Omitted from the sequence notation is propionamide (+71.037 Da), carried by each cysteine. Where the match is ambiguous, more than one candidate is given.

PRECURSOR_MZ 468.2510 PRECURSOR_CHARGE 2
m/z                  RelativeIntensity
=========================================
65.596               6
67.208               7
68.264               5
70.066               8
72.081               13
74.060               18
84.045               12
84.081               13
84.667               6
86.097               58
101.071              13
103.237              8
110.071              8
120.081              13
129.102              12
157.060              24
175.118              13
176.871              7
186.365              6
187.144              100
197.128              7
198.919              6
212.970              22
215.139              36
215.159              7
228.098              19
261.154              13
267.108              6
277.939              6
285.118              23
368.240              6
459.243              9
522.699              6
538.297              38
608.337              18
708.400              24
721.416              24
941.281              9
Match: (fo)-QAGLSYIR
Match confidence: fairly high, 90%
Molecular formula: C41H66N12O13
Theoretical neutral mass: 934.4872 Da
Precursor mass error: +0.2 ppm
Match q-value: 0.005
Protein: ATP synthase F(1) complex subunit epsilon, mitochondrial (ATP5F1E, P05632)
Position in protein: 7-14
Measured neutral mass: 934.487 Da
Order not fixed by the main ion series: S5-I7
Fragment assignments:
84.045 → imm. Q-NH3
86.097 → imm. L/I
101.071 → imm. Q
157.060 → b1
175.118 → y1
228.098 → b2
267.108 → b3-H2O
285.118 → b3
459.243 → prec-H2O++
538.297 → y4
708.400 → y6

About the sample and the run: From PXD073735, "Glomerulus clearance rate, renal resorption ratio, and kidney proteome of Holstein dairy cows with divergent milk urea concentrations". The sample analysed here came from Bos taurus. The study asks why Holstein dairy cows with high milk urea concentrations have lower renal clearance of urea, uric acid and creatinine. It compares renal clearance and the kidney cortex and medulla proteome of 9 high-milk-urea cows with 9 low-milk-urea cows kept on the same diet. Recorded for this sample: strain: German Holstein; material: kidney cortex and medulla; medium: total mixed ration, 15% crude protein. Digestion protease: trypsin. Instrument for these spectra: Q Exactive HF.